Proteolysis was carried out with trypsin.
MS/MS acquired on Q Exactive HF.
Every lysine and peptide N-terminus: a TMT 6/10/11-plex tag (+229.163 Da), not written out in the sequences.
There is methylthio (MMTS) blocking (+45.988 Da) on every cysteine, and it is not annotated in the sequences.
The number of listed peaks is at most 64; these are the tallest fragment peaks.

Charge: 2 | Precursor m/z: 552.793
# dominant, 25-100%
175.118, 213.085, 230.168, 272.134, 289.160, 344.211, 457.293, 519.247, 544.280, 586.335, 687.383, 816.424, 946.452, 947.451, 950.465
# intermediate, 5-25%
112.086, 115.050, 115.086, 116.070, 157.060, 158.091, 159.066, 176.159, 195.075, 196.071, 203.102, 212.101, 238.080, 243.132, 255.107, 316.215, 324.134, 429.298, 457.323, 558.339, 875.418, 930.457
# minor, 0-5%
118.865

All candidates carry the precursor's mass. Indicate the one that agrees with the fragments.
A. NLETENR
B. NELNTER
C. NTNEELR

NLETENR, candidate A.

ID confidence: confident, 99%
Peak labels: Imm-R-NH3 = 112.086 | y1-NH3+ = 158.091 | y1+ = 175.118 | intact tag = 230.168 | LE internal = 243.132 | y2-NH3+ = 272.134 | y2+ = 289.160 | a1+ = 316.215 | b1+ = 344.211 | a2+ = 429.298 | b2+ = 457.293 | y4+ = 519.247 | parent-NH3++ = 544.280 | a3+ = 558.339 | b3+ = 586.335 | b4+ = 687.383 | b5+ = 816.424